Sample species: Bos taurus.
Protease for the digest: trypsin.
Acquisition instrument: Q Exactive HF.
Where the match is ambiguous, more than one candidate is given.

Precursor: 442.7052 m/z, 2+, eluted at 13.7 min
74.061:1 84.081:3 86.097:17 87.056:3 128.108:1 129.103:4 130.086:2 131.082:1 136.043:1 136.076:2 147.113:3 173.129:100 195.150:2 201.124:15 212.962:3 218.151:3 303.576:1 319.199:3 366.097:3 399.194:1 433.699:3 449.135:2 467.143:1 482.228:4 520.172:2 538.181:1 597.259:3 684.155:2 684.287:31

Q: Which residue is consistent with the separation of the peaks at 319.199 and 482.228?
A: The two peaks differ by 163.029; this matches methionine (M) with dioxidation, residue mass 163.030.

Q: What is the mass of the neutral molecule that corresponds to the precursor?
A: Result 883.396 Da; calc: (m/z − 1.00728) × 2.

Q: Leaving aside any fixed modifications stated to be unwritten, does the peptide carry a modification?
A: Yes, it bears dioxidation on M5.

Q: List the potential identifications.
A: SLSDM[Dioxidation]TAK [fairly confident, 90%]

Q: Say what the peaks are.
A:
- 74.061: Imm-T
- 84.081: Imm-K-NH3
- 86.097: Imm-L/I
- 129.103: y(1)-H2O
- 130.086: y(1)-NH3
- 147.113: y(1)
- 173.129: a(2)
- 201.124: b(2)
- 218.151: y(2)
- 319.199: y(3)
- 366.097: int SDM[Dioxidation]
- 399.194: y(7)^2
- 433.699: parent-H2O^2
- 467.143: int SDM[Dioxidation]T
- 482.228: y(4)
- 597.259: y(5)
- 684.287: y(6)

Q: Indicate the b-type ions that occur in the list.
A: b2.

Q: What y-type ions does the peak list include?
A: y1, y2, y3, y4, y5, y6 and y7.